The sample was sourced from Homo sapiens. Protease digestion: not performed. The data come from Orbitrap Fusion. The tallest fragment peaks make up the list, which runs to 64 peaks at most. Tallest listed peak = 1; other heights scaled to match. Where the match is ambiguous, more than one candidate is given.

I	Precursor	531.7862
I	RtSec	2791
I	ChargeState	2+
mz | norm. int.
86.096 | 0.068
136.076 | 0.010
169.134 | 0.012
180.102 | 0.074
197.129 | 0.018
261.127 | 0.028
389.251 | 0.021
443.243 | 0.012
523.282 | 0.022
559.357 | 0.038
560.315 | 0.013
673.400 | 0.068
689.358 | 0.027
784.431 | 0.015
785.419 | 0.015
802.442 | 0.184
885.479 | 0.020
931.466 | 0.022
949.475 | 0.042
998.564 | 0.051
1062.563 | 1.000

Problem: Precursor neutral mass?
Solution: Mass (neutral) 1061.558 Da, computed as (m/z − 1.00728) × 2.

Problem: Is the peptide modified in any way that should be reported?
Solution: Yes. Reportable: oxidation on M2.

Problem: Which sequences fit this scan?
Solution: LM[+15.9949]ENGITRL
Confidence: very high
Not ruled out: none in contention

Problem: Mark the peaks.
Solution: {"86.096": "immonium L/I", "197.129": "b2-CH4SO", "261.127": "b2", "389.251": "y3", "559.357": "y5", "673.400": "y6", "784.431": "y7-H2O", "785.419": "y7-NH3", "802.442": "y7", "885.479": "y8-CH4SO", "931.466": "b8", "949.475": "y8", "1062.563": "prec"}

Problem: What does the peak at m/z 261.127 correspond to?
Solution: m/z 261.127 represents b2, namely the first 2 residues (LM), charge 1+.

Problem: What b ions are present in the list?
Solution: b2 and b8.

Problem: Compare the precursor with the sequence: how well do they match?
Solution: With a calculated m/z of 531.7842, the error comes to +3.7 ppm.